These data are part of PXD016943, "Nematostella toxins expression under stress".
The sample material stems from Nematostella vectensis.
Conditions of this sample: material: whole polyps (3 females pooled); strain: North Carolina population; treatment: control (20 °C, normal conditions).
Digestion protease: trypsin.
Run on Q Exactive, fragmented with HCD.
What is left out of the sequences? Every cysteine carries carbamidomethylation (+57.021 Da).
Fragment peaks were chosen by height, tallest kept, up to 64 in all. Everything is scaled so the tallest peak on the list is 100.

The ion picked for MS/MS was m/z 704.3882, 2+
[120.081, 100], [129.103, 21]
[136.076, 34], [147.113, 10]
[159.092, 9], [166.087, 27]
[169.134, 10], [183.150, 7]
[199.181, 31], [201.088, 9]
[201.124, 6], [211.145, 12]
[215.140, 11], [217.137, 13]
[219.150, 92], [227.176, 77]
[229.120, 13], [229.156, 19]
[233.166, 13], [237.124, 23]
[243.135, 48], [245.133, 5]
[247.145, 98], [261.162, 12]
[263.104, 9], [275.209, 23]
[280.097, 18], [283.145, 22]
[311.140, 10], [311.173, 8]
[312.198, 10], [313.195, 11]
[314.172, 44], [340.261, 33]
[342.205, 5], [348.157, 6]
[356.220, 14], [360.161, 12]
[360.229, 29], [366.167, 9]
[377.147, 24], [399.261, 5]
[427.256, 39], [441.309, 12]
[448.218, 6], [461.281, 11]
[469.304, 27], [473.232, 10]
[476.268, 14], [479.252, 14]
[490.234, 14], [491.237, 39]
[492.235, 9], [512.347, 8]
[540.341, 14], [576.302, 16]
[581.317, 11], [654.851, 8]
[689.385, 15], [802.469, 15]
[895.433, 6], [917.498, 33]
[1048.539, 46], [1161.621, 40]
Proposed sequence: VFLMDLLDADKK
Assignment confidence: near certain, 99%
Chemical formula: C64H106N14O19S
Precursor error: +9.9 ppm
Share of listed intensity explained: 41%
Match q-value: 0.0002
Protein match: EF-hand domain-containing protein (NEMVEDRAFT_v1g236565, A7RRJ5)
Neutral mass: 1406.762 Da
Fragment matches:
| m/z | ion |
|---|---|
| 120.081 | immonium F |
| 129.103 | y1-H2O |
| 147.113 | y1 |
| 219.150 | a2 |
| 247.145 | b2 |
| 275.209 | y2 |
| 342.205 | int(DLL) |
| 360.161 | int(LMD) |
| 360.229 | b3 |
| 576.302 | y5 |
| 581.317 | y10²⁺ |
| 654.851 | y11²⁺ |
| 689.385 | y6 |
| 802.469 | y7 |
| 917.498 | y8 |
| 1048.539 | y9 |
| 1161.621 | y10 |